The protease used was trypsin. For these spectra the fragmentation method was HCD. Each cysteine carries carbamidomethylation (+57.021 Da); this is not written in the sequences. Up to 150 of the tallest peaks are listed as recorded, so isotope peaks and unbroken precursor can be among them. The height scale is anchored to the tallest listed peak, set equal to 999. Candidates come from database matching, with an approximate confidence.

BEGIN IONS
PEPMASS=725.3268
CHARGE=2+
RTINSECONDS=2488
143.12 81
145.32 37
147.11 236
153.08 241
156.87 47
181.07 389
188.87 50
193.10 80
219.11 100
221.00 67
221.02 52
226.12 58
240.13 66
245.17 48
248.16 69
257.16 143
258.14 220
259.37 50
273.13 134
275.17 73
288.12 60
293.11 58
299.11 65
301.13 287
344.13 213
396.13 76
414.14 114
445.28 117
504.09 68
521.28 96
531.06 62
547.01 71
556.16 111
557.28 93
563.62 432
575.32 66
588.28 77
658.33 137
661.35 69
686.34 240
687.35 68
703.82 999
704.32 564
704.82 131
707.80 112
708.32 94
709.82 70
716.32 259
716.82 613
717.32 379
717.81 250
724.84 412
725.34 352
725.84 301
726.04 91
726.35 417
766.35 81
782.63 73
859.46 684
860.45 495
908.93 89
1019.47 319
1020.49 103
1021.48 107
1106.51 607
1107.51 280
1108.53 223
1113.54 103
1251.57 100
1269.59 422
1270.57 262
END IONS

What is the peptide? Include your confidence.
[Carbamyl]-HYSCPTSEGIQK
How sure: 99%

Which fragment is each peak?
y8+: 859.46
parent-NH3++: 716.82
y10+: 1106.51
b1+: 181.07
parent-NH3++ iso1: 717.32
y9+: 1019.47
y10+ iso1: 1107.51
parent-H2O++: 716.32
a1+: 153.08
y1+: 147.11
y10+ iso2: 1108.53
y2-NH3+: 258.14
b2+: 344.13
y2-H2O+: 257.16
y4+: 445.28
y11-H2O+: 1251.57
y2+: 275.17
y6+: 661.35